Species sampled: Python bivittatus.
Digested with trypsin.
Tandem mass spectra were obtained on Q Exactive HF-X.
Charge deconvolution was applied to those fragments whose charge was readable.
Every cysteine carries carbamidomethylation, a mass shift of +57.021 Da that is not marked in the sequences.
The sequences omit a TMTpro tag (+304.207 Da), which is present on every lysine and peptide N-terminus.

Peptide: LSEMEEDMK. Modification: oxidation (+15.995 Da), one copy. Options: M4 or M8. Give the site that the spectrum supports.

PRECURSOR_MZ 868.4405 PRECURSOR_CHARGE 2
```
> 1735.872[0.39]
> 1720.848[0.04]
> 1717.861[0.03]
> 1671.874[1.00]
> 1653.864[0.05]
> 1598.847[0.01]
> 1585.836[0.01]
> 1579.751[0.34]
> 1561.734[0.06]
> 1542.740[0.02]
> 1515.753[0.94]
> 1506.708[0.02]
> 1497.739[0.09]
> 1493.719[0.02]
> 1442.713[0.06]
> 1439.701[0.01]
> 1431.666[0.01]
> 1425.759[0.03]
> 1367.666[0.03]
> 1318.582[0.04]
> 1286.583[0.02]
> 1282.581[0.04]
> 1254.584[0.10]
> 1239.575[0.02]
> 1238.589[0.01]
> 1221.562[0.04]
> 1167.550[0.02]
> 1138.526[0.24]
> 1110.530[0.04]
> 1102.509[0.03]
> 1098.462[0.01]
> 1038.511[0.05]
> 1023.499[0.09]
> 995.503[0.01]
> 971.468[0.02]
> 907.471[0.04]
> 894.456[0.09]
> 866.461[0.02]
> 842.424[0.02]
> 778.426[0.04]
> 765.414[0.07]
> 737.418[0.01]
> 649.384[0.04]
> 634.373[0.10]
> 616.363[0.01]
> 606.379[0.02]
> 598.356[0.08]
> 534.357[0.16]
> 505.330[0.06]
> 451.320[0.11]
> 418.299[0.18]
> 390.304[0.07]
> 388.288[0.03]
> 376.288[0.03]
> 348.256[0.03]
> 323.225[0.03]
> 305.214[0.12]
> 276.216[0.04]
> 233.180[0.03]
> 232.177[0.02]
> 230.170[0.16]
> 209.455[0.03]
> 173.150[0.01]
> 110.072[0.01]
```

M8 bears the modification, and the peptide is LSEMEEDM(ox)K. M8 fits b5 at 894.456, b6 at 1023.499 and b7 at 1138.526; the alternative, M4, fails to.

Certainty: 99%
Peak identities: 305.214 [whole tag]; 390.304 [a1]; 418.299 [b1]; 451.320 [y1]; 505.330 [b2]; 534.357 [y2-CH4SO]; 598.356 [y2]; 606.379 [a3]; 616.363 [b3-H2O]; 634.373 [b3]; 649.384 [y3-CH4SO]; 737.418 [a4]; 765.414 [b4]; 778.426 [y4-CH4SO]; 842.424 [y4]; 866.461 [a5]; 894.456 [b5]; 907.471 [y5-CH4SO]; 971.468 [y5]; 995.503 [a6]; 1023.499 [b6]; 1038.511 [y6-CH4SO]; 1102.509 [y6]; 1110.530 [a7]; 1138.526 [b7]; 1167.550 [y7-CH4SO]; 1221.562 [b8-CH4SO]; 1254.584 [y8-CH4SO]; 1318.582 [y8]; 1735.872 [p]